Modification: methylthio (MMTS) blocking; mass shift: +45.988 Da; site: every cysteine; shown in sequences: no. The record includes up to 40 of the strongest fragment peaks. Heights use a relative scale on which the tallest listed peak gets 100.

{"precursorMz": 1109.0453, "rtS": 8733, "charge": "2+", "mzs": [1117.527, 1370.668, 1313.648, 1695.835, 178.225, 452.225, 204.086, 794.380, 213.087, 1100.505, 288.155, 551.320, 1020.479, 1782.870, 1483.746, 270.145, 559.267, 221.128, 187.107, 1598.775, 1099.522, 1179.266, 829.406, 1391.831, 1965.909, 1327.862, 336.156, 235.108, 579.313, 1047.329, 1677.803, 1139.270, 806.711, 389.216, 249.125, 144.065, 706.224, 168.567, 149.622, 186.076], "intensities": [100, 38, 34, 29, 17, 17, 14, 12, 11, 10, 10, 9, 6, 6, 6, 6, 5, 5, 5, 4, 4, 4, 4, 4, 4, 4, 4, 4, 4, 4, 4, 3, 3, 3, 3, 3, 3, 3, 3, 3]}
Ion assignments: b2 187.107 | int(PD) 213.087 | int(TF-CO) 221.128 | int(FS) 235.108 | int(TF) 249.125 | b3-H2O 270.145 | b3 288.155 | int(TFS) 336.156 | y3 452.225 | y10++ 559.267 | int(PDLGPV) 579.313 | y7 794.380 | b8-H2O 829.406 | y9 1020.479 | y10-H2O 1099.522 | y10-NH3 1100.505 | y10 1117.527 | y12 1313.648 | y13 1370.668 | y14 1483.746 | y15 1598.775 | y16 1695.835 | y17 1782.870
Interpretation: SVTFSPDLGPVPPEGLGDYNR (prob. 99%)
Formula: C99H149N25O33
Bond coverage: 12 of 20
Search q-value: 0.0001
Organism: Mus musculus
Measured neutral mass: 2216.076 Da

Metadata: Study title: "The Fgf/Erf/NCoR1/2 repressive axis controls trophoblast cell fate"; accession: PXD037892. Species: Mus musculus. Experimental condition: strain: TSGFP trophoblast stem cell line; material: trophoblast stem cells; genotype: Tbl1x-3xFlag overexpression; treatment: PD0325901; dose: 3 µM; extract: anti-FLAG co-immunoprecipitation of nuclear extract, on-bead digest; method: Orbitrap Fusion Lumos. Cleaved with trypsin. These are HCD spectra.